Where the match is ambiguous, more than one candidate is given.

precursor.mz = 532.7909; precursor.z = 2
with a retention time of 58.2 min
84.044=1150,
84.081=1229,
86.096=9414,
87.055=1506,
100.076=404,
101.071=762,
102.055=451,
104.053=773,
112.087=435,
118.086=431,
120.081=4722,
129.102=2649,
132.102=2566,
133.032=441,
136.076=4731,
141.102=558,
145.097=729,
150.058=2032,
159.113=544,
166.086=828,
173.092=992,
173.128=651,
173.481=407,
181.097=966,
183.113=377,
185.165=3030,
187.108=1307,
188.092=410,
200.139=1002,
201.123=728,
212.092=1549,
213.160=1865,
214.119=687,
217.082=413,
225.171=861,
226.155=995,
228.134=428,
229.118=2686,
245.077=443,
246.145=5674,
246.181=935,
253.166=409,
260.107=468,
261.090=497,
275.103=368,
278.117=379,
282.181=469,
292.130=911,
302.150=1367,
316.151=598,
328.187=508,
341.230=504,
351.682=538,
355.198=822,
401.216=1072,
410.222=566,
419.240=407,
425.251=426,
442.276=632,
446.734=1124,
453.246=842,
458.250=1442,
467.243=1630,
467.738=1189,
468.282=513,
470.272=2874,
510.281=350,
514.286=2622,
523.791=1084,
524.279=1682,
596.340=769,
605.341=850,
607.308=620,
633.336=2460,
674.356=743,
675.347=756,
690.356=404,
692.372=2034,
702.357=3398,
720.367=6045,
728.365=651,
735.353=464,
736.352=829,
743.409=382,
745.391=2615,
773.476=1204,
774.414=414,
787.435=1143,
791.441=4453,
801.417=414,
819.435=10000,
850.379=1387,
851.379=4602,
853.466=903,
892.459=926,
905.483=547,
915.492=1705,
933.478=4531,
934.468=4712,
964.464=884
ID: RLAEYSVNI [firm, 99%]
Elemental formula: C47H77N13O15; Calculated monoisotopic mass: 1063.5662 Da; Bonds covered: 6 of 8; Source protein: Protein SERAC1 (SERAC1, Q96JX3); Residues: 538-546; Neutral mass: 1063.567 Da
Peak annotations: y1 = 132.102; y2 = 246.145; b3 = 341.230; b4 = 470.272; b5 = 633.336; b6 = 720.367; b7 = 819.435; b7++ = 410.222; b8 = 933.478; b8++ = 467.243; y2-H2O = 228.134; y2-NH3 = 229.118; y3-NH3 = 328.187; b2-NH3 = 253.166; b4-NH3 = 453.246; b6-H2O = 702.357; b6-H2O++ = 351.682; b7-H2O++ = 401.216; a4 = 442.276; a5 = 605.341; a6 = 692.372; a7 = 791.441; a8 = 905.483; precursor-NH3++ = 524.279; internal SV-CO = 159.113; internal SV = 187.108; internal VN = 214.119; immonium E-H2O = 84.044; immonium L/I = 86.096; immonium N = 87.055; immonium E = 102.055; immonium R-NH3 = 112.087; immonium Y = 136.076

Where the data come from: Species sampled: Homo sapiens. Experimental condition: run type: fraction series; strain: SK-N-MC expressing HLA-A*02:01; material: cells; health: Ewing sarcoma; treatment: interferon gamma; dose: 100 IU/mL; time: 24 h; extract: HLA class I peptides (bb7.2 immunoprecipitation); fraction: 9. A protease was not used on the sample before the peptides were measured. Instrument used: Orbitrap Fusion. Fragmentation used: HCD.